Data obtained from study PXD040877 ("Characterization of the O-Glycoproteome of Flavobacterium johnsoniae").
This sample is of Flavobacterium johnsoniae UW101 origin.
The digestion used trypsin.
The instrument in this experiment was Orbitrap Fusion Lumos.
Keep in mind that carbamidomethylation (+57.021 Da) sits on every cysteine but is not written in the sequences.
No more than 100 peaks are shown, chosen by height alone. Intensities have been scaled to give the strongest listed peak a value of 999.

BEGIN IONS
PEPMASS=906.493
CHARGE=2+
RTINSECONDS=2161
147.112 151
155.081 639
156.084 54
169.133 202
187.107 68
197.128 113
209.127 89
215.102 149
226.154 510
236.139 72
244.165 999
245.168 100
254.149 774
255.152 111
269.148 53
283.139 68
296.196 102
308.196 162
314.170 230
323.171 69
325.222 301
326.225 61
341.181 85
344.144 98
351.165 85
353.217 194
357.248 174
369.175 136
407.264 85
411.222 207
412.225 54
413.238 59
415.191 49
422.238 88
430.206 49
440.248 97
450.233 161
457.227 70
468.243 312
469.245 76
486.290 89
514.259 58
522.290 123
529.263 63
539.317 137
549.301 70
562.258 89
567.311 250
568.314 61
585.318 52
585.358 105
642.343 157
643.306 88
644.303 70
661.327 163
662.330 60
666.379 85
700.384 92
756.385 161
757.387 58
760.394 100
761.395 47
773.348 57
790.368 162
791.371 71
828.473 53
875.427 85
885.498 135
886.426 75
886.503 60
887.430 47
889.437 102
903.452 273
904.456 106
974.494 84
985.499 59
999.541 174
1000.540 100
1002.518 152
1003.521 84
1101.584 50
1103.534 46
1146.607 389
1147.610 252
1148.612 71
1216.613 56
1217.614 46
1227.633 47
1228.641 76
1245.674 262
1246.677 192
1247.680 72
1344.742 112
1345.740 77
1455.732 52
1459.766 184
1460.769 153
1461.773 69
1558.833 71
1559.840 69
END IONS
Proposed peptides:
#1 GPVVDVVFNGKDVELPK - secure, 99%
Chemical formula: C83H134N20O25
Bonds covered: 15 of 16
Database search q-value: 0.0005
Cleavage: one end was not made by the enzyme
Order not fixed by the main ion series: G1-P2
Fragment annotation:
- 147.112: y1
- 155.081: b2
- 156.084: b2 13C
- 169.133: internal PV-CO
- 187.107: internal VD-CO
- 197.128: internal PV
- 215.102: internal VD
- 226.154: a3
- 236.139: b3-H2O
- 244.165: y2
- 245.168: y2 13C
- 254.149: b3
- 255.152: b3 13C
- 296.196: internal PVV
- 314.170: internal VVD
- 325.222: a4
- 326.225: a4 13C
- 344.144: internal DVE
- 353.217: b4
- 357.248: y3
- 411.222: internal PVVD
- 412.225: internal PVVD 13C
- 413.238: internal VVDV
- 415.191: internal NGKD
- 440.248: a5
- 450.233: b5-H2O
- 457.227: internal DVEL
- 468.243: b5
- 469.245: b5 13C
- 486.290: y4
- 539.317: a6
- 549.301: b6-H2O
- 567.311: b6
- 568.314: b6 13C
- 585.358: y5
- 666.379: b7
- 700.384: y6
- 828.473: y7
- 885.498: y8
- 886.503: y8 13C
- 999.541: y9
- 1000.540: y9 13C
- 1146.607: y10
- 1147.610: y10 13C
- 1148.612: y10 13C2
- 1227.633: b12
- 1228.641: y11-NH3
- 1245.674: y11
- 1246.677: y11 13C
- 1247.680: y11 13C2
- 1344.742: y12
- 1345.740: y12 13C
- 1455.732: b14
- 1459.766: y13
- 1460.769: y13 13C
- 1461.773: y13 13C2
- 1558.833: y14
- 1559.840: y14 13C